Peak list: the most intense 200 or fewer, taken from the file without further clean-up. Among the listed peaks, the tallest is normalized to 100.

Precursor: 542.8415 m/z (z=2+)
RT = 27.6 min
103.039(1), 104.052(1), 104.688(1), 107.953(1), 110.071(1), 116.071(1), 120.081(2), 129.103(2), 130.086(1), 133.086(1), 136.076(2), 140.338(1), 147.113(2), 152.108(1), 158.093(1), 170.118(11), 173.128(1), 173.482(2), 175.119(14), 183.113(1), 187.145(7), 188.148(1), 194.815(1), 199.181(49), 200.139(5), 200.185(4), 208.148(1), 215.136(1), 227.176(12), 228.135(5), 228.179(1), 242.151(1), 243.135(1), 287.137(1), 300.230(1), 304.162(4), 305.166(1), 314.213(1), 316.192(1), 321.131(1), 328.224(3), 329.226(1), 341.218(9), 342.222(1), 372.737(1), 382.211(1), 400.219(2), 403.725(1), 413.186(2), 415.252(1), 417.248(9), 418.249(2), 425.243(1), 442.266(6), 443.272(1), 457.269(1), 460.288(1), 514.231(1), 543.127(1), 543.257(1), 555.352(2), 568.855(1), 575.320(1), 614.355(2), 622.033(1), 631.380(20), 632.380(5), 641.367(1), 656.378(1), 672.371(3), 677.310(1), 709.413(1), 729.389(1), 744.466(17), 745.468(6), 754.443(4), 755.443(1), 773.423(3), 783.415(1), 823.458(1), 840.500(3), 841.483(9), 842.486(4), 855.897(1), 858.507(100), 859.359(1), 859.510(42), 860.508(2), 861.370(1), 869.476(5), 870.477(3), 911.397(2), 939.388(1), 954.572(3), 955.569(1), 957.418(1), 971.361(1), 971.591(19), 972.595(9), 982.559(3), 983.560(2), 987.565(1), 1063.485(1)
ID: IINLK(+86.04)LER
Conf.: probable, 90%
PTMs: hydroxyisobutyrylation on K5
Theoretical neutral mass: 1083.6652 Da
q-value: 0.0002
Measured neutral mass: 1083.668 Da
Annotation: 858.507 [y6]; 199.181 [a2]; 859.510 [y6+i]; 631.380 [y4]; 971.591 [y7]; 744.466 [y5]; 175.119 [y1]; 227.176 [b2]; 972.595 [y7+i]; 341.218 [b3]; 841.483 [y6-NH3]; 417.248 [y3]; 745.468 [y5+i]; 442.266 [internal NLK(+86.04)]; 228.135 [internal IN]; 632.380 [y4+i]; 200.139 [internal IN-CO]; 842.486 [y6-NH3+i]; 200.185 [a2+i]; 304.162 [y2]; 954.572 [y7-NH3]; 328.224 [internal LK(+86.04)]; 840.500 [y6-H2O]; 418.249 [y3+i]; 555.352 [internal INLK(+86.04)]; 860.508 [y6+2i]; 614.355 [y4-NH3]; 400.219 [y3-NH3]; 287.137 [y2-NH3]; 300.230 [internal LK(+86.04)-CO]; 228.179 [b2+i]; 443.272 [internal NLK(+86.04)+i]; 243.135 [internal LE]; 158.093 [y1-NH3]; 457.269 [internal K(+86.04)LE]; 372.737 [y5^2]; 955.569 [y7-NH3+i]; 342.222 [b3+i]; 305.166 [y2+i]; 316.192 [y4^2]; 329.226 [internal LK(+86.04)+i]

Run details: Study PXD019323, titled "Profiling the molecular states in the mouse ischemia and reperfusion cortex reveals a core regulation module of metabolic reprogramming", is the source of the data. Derived from Mus musculus. Proteins were digested with trypsin. Setup: Q Exactive Plus, HCD.